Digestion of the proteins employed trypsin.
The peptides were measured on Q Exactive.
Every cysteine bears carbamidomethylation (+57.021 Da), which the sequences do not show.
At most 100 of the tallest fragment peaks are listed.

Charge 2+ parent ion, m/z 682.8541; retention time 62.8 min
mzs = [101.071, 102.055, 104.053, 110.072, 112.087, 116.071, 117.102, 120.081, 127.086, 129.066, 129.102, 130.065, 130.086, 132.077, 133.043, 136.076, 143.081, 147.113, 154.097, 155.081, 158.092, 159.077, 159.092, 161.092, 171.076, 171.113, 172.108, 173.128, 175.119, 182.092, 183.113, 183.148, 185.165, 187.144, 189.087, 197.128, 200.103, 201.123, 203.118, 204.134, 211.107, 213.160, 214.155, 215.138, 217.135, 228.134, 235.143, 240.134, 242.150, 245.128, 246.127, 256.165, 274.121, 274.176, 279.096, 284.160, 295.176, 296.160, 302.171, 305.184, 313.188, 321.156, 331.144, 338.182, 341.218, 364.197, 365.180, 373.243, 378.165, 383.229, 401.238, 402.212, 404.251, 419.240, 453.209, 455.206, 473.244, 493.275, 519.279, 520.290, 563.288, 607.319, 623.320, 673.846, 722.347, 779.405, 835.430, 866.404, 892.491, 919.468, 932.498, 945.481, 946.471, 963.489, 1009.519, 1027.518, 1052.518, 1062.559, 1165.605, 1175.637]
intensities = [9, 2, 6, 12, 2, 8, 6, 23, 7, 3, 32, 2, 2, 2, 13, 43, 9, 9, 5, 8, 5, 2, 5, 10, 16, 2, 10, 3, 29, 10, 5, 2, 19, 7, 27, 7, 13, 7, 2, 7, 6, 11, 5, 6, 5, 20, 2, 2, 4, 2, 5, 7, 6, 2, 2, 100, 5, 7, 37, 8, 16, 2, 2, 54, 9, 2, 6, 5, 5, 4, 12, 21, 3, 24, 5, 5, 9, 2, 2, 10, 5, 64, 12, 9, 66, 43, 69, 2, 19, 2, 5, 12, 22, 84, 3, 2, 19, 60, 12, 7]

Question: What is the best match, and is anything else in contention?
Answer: QALCIGVAVDYR
Est. probability: 0.99

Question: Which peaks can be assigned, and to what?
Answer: 175.119: y1+; 338.182: y2+; 453.209: y3+; 623.320: y5+; 779.405: y7+; 892.491: y8+; 1052.518: y9+; 1165.605: y10+; 200.103: b2+; 313.188: b3+; 1027.518: b10+; 158.092: y1-NH3+; 321.156: y2-NH3+; 182.092: b2-H2O+; 295.176: b3-H2O+; 296.160: b3-NH3+; 455.206: b4-H2O+; 1009.519: b10-H2O+; 101.071: a1+; 172.108: a2+; 673.846: precursor-H2O++; 228.134: internal GVA; 331.144: internal CIG; 341.218: internal IGVA; 378.165: internal VDY; 112.087: immonium R-NH3; 133.043: immonium C(cam); 136.076: immonium Y
Likely co-fragmented peptide: STIVQIDSTPFR, 2+, precursor 682.36. Ions: 189.087: b2+; 302.171: b3+; 401.238: b4+; 419.240: y3+; 520.290: y4+; 607.319: y5+; 722.347: y6+; 835.430: y7+; 963.489: y8+; 1062.559: y9+; 1175.637: y10+